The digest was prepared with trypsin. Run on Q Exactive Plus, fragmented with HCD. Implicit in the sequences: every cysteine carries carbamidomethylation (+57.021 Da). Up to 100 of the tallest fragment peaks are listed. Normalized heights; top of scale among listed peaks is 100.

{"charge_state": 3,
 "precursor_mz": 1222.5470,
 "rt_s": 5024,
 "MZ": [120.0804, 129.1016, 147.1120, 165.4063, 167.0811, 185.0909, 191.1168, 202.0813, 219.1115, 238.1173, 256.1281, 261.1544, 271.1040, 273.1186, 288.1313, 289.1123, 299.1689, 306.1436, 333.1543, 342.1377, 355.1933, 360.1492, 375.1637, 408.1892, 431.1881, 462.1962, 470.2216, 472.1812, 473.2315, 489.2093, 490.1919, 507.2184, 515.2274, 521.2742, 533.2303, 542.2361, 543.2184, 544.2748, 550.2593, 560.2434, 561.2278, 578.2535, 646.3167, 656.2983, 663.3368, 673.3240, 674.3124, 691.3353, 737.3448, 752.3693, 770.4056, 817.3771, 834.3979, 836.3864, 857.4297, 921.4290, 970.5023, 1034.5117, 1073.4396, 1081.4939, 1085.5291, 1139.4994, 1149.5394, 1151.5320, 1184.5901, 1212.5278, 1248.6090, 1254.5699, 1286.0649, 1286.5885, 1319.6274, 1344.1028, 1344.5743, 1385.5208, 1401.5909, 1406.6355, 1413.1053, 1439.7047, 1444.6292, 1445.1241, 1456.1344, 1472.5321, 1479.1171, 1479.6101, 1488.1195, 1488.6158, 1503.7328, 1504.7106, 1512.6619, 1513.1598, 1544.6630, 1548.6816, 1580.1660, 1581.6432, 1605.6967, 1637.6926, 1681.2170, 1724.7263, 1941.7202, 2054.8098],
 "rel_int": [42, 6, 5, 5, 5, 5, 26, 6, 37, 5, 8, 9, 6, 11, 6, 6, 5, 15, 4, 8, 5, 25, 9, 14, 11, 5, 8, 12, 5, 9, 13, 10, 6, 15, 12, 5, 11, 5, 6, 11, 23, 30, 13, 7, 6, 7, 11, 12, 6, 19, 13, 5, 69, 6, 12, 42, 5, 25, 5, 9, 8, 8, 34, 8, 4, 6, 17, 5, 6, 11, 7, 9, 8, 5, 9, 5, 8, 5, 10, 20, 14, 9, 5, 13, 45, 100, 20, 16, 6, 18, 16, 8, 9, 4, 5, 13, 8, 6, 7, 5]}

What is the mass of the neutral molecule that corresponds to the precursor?
Applying (m/z − 1.00728) × 3 yields 3664.619 Da.

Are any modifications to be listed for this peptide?
Yes. Mods: oxidation on M33.

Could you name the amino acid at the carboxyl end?
Lysine, K.

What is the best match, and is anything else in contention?
FASSNAISSDDFFDRDEGGGSPSAVDLSPSELM(ox)NK (0.99)

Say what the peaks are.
[(120.0804, "F immonium"), (129.1016, "y1-18"), (147.1120, "y1"), (167.0811, "int(SP-18)"), (185.0909, "int(SP)"), (191.1168, "a2"), (202.0813, "int(SN)"), (219.1115, "b2"), (238.1173, "int(PSA-18)"), (256.1281, "int(PSA)"), (261.1544, "y2"), (271.1040, "int(SSN-18)"), (273.1186, "int(SNA)"), (288.1313, "b3-18"), (289.1123, "int(SSN)"), (299.1689, "int(NAI)"), (306.1436, "b3"), (355.1933, "int(PSAV)"), (360.1492, "int(ASSN)"), (375.1637, "b4-18"), (408.1892, "y3"), (470.2216, "int(PSAVD)"), (489.2093, "b5-18"), (490.1919, "b5-17"), (507.2184, "b5"), (521.2742, "y4"), (550.2593, "a6"), (560.2434, "b6-18"), (561.2278, "b6-17"), (578.2535, "b6"), (673.3240, "b7-18"), (674.3124, "b7-17"), (691.3353, "b7"), (737.3448, "y6"), (752.3693, "y14^2"), (817.3771, "y7-17"), (834.3979, "y7"), (857.4297, "y8-64"), (921.4290, "y8"), (1034.5117, "y9"), (1073.4396, "b21-17^2"), (1081.4939, "y21^2"), (1149.5394, "y10"), (1248.6090, "y11"), (1444.6292, "y27^2"), (1445.1241, "y27^2 isotope"), (1456.1344, "b29-18^2"), (1479.1171, "y28-18^2"), (1479.6101, "y28-17^2"), (1503.7328, "y14")]